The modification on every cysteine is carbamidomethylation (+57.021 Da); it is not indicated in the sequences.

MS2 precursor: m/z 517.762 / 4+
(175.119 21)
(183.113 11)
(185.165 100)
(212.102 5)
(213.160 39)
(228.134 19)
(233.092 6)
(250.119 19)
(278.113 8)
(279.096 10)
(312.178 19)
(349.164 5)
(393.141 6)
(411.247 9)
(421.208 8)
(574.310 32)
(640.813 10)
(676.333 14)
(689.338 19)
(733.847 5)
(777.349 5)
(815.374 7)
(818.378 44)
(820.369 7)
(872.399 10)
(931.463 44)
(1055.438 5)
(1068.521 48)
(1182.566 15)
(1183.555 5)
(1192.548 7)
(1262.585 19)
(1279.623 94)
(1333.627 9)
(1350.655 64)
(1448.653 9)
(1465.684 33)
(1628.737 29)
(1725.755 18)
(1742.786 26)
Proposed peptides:
1. LVINYDAPNHLEDYVHR, probability 0.99
Modifications: none
Calculated mass: 2067.0174 Da
Share of listed intensity explained: 88%
Measured neutral mass: 2067.019 Da
Fragment annotation:
175.119: y1
185.165: a2
212.102: int. PN
213.160: b2
228.134: int. IN
250.119: int. NY-28
278.113: int. NY
279.096: int. YD
312.178: y2
349.164: int. PNH
393.141: int. NYD
411.247: y3
574.310: y4
689.338: y5
818.378: y6
931.463: y7
1068.521: y8
1182.566: y9
1262.585: y10-17
1279.623: y10
1333.627: y11-17
1350.655: y11
1448.653: y12-17
1465.684: y12
1628.737: y13
1725.755: y14-17
1742.786: y14

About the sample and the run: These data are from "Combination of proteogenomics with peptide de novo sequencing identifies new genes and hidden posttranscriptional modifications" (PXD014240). The sample was obtained from Sordaria macrospora. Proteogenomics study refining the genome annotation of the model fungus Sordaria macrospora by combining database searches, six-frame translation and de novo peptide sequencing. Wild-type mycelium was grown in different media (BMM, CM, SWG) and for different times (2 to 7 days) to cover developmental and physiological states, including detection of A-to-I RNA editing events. Recorded for this sample: strain: R19027 (wild type); genotype: wild type; genome: PRJNA391581; material: mycelium; time: 7 days; medium: BMM liquid medium; method: trypsin digestion, pH 8. Proteins were cut into peptides with trypsin.